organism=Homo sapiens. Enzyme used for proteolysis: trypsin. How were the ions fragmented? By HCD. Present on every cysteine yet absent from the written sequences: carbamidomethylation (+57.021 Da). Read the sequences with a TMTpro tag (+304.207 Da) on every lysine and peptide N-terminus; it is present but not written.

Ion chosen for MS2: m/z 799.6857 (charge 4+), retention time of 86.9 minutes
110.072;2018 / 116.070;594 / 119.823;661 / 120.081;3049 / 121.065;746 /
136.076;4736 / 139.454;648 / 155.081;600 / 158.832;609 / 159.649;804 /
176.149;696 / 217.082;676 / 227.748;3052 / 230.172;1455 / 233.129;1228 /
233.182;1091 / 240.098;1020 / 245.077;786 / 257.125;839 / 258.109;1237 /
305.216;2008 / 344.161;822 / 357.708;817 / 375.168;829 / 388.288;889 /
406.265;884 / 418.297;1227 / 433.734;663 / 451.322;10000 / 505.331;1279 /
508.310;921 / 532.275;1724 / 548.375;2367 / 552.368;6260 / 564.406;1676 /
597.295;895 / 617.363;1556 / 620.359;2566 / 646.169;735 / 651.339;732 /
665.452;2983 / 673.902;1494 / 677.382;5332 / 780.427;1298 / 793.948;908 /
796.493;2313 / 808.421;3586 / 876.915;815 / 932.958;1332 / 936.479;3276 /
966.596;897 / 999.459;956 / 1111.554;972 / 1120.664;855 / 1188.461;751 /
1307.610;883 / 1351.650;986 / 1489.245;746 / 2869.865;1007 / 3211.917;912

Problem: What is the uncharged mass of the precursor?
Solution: It comes to 3194.714 Da, via (m/z − 1.00728) × 4.

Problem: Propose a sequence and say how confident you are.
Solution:
1) TVDGMQQEGTPYTGILYAGIMLTK - good

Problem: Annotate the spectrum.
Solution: 136.076: immonium Y; 240.098: QE-H2O internal; 257.125: QQ internal; 258.109: QE internal; 305.216: whole tag; 406.265: b1; 451.322: y1; 505.331: b2; 532.275: PYTGI internal; 552.368: y2; 620.359: b3; 665.452: y3; 677.382: b4; 780.427: a5; 796.493: y4; 808.421: b5; 936.479: b6; 966.596: y6; 1351.650: b10